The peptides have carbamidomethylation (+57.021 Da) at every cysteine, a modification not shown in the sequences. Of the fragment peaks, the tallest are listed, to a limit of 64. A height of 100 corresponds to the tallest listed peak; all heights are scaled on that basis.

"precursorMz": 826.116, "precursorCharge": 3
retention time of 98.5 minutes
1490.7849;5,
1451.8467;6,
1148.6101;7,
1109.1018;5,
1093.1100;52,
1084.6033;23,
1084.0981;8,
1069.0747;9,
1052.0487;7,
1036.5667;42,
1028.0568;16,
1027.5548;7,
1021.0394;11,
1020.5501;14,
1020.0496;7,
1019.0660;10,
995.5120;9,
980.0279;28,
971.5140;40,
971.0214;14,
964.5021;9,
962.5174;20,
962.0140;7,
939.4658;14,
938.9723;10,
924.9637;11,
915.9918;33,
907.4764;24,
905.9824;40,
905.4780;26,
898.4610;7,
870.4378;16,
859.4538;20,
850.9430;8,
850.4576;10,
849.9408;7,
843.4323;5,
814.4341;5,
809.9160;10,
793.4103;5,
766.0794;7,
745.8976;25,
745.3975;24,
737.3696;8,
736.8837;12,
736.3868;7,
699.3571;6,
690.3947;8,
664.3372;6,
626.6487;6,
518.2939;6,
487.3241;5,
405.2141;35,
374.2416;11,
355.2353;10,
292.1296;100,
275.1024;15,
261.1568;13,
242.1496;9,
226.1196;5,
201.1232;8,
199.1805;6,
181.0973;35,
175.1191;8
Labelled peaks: 292.1296 = b2, 1093.1100 = y19^2+, 1036.5667 = y18^2+, 971.5140 = y17-NH3^2+, 405.2141 = b3, 915.9918 = y16^2+, 980.0279 = y17^2+, 907.4764 = y16-NH3^2+, 1084.6033 = y19-NH3^2+, 859.4538 = y15^2+, 1028.0568 = y18-NH3^2+, 275.1024 = b2-NH3, 971.0214 = y17-H2O^2+, 939.4658 = b16^2+ isotope, 261.1568 = y2, 374.2416 = y3, 938.9723 = b16^2+, 355.2353 = int QLL, 850.4576 = y15-H2O^2+, 809.9160 = y14^2+, 995.5120 = b17^2+, 242.1496 = int QL, 201.1232 = int IS, 850.9430 = y15-NH3^2+, 1084.0981 = y19-H2O^2+, 1148.6101 = y20-NH3^2+, 1052.0487 = b18^2+, 1027.5548 = y18-H2O^2+, 518.2939 = b4, 1451.8467 = y13, 487.3241 = y4
Leading candidate: YQLLQLVEPFGVISNHLILNK with a calcium ion in place of two protons (+37.947 Da); the site is not settled (90%)
Species: Homo sapiens

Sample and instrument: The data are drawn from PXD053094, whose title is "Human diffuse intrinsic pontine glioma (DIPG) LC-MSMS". organism=Homo sapiens. The sample: material: anti-Flag immunoprecipitate from whole-cell lysate; extract: Flag affinity pull-down, SDS-PAGE gel bands. The digest was prepared with trypsin. Acquisition: HCD on Q Exactive HF.